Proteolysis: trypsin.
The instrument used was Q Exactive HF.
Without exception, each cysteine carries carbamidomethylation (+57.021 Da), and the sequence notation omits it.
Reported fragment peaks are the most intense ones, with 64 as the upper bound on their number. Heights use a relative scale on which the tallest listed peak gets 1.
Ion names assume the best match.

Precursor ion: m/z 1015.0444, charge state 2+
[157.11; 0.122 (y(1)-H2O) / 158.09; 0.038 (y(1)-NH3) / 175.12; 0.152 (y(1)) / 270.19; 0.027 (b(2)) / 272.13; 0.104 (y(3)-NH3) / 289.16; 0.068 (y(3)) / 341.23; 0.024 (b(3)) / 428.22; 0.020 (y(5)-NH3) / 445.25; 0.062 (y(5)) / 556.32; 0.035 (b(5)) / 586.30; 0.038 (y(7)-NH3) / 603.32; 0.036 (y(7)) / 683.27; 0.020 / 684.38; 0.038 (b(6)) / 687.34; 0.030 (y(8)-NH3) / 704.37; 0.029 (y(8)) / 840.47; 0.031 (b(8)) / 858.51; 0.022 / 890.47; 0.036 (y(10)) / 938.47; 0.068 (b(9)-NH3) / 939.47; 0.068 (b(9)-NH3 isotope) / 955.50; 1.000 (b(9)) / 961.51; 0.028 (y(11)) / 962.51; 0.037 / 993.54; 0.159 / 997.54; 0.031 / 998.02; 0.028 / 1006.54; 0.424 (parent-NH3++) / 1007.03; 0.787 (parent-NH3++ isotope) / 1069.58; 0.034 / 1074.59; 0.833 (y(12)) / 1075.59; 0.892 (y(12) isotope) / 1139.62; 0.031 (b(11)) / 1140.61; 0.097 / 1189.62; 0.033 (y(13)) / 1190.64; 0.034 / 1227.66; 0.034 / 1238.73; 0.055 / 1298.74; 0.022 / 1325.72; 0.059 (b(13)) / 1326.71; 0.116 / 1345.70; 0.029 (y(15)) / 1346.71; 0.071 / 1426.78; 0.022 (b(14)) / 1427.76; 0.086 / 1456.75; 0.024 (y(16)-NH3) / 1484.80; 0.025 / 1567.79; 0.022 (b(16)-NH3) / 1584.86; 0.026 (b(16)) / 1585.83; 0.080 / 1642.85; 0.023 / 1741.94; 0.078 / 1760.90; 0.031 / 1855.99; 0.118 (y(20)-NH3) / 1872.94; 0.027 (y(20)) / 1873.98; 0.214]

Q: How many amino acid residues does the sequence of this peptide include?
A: The peptide is 21 residues long.

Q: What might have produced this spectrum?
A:
#1 RLASQQGVDLASVTGTGVGGR (confidence 0.99)

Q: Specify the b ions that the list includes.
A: b2, b3, b5, b6, b8, b9, b11, b13, b14 and b16.

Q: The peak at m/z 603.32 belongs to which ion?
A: Assignment for m/z 603.32: y(7), i.e. the last 7 residues (GTGVGGR), charge 1+.

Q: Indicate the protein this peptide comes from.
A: Dihydrolipoamide acetyltransferase component of pyruvate dehydrogenase complex (MLI01_19820, A0A4Y4BAF7, Microbacterium maritypicum), residues 300 to 320; it is shared, with other genes numbering 1.

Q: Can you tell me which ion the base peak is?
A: m/z 955.50 corresponds to b(9), i.e. the first 9 residues (RLASQQGVD), charge 1+.